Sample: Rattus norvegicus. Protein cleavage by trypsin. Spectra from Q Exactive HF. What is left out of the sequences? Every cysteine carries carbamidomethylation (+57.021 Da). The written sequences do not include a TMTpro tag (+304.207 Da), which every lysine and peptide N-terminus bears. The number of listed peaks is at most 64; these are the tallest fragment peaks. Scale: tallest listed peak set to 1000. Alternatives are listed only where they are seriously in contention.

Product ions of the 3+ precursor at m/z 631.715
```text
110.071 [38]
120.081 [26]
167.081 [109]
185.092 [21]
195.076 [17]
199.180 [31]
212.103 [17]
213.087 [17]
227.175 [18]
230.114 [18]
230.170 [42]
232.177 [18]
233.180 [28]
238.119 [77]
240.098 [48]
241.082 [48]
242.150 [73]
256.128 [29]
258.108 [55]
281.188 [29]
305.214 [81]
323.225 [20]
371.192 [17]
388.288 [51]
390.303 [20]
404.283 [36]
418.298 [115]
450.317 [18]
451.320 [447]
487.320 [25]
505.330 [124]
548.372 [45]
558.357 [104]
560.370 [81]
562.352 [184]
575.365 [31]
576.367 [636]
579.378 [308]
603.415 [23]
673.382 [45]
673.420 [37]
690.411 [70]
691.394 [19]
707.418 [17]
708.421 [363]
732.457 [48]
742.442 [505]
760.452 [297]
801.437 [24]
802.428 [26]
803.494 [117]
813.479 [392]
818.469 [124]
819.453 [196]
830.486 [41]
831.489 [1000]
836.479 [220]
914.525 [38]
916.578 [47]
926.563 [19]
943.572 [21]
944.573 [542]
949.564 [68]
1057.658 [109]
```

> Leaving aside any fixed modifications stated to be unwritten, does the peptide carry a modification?
No, none to report.

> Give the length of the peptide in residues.
It has 12 residues.

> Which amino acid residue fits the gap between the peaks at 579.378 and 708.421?
Difference 129.043, in line with glutamate (E) (residue mass 129.043).

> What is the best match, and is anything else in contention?
LSAPSALLQEQK
Confidence: near certain
Alternative assignments: none close

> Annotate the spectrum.
167.081 -> internal PS-H2O, 185.092 -> internal PS, 199.180 -> internal LL-CO, 227.175 -> internal LL, 230.114 -> internal QE-CO, 238.119 -> internal SAP-H2O, 240.098 -> internal QE-H2O, 242.150 -> internal LQ, 256.128 -> internal SAP, 258.108 -> internal QE, 305.214 -> cleaved tag, 371.192 -> internal LQE, 390.303 -> a(1), 418.298 -> b(1), 451.320 -> y(1), 487.320 -> b(2)-H2O, 505.330 -> b(2), 548.372 -> a(3), 558.357 -> b(3)-H2O, 562.352 -> y(2)-NH3, 576.367 -> b(3), 579.378 -> y(2), 673.420 -> b(4), 690.411 -> y(3)-H2O, 691.394 -> y(3)-NH3, 708.421 -> y(3), 732.457 -> a(5), 742.442 -> b(5)-H2O, 760.452 -> b(5), 803.494 -> a(6), 813.479 -> b(6)-H2O, 818.469 -> y(4)-H2O, 819.453 -> y(4)-NH3, 831.489 -> b(6), 836.479 -> y(4), 916.578 -> a(7), 926.563 -> b(7)-H2O, 944.573 -> b(7), 949.564 -> y(5), 1057.658 -> b(8)

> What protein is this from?
Sorbin and SH3 domain containing 1 (Sorbs1, A0ABK0LDC1), residues 594 to 605.

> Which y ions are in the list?
y1, y2, y3, y4 and y5.

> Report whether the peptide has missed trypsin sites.
There are none.